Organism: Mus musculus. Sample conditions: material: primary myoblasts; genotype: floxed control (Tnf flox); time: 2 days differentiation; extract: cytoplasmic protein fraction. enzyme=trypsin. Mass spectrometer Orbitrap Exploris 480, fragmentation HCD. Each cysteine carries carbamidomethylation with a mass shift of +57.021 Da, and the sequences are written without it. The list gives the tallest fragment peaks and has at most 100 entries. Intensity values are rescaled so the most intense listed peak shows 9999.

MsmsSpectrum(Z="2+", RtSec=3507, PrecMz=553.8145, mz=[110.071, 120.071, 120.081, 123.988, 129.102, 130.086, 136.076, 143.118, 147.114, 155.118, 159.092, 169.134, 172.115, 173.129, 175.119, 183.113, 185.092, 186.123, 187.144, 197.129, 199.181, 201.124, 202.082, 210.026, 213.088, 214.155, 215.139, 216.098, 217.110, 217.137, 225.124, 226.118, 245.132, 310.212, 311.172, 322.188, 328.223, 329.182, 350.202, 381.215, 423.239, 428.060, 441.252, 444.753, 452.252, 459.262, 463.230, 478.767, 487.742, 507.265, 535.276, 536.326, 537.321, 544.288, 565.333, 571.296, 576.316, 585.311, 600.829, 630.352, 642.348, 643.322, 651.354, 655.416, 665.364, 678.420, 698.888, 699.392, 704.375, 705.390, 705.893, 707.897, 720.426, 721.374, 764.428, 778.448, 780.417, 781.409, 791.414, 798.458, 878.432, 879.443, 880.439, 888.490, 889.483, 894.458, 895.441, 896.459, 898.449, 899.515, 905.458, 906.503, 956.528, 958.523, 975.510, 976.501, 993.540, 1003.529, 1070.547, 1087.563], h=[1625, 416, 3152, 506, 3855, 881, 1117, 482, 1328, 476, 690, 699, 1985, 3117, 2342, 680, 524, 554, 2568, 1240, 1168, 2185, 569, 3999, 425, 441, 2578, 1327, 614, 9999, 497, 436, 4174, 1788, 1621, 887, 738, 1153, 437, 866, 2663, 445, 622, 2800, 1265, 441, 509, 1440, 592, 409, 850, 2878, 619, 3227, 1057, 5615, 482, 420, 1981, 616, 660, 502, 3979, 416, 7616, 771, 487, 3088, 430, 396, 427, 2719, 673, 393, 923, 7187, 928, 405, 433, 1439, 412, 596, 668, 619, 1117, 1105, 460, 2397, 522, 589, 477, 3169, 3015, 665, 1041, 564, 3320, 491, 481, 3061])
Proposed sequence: LSQLEITFR
Probability correct: 0.99
PTMs: none | Intensity explained: 29% | From protein: ATP-binding cassette sub-family E member 1 (Abce1, P61222) | Observed mass: 1105.614 Da
Assignments: {"Imm-F": 120.081, "a2": 173.129, "y1": 175.119, "b2-H2O": 183.113, "b2": 201.124, "b3-H2O": 311.172, "y2": 322.188, "b3": 329.182, "y6-NH3++": 381.215, "y3": 423.239, "y7-H2O++": 444.753, "y5": 665.364, "y6": 778.448, "y7-H2O": 888.490, "y7-NH3": 889.483, "y7": 906.503, "y8": 993.540}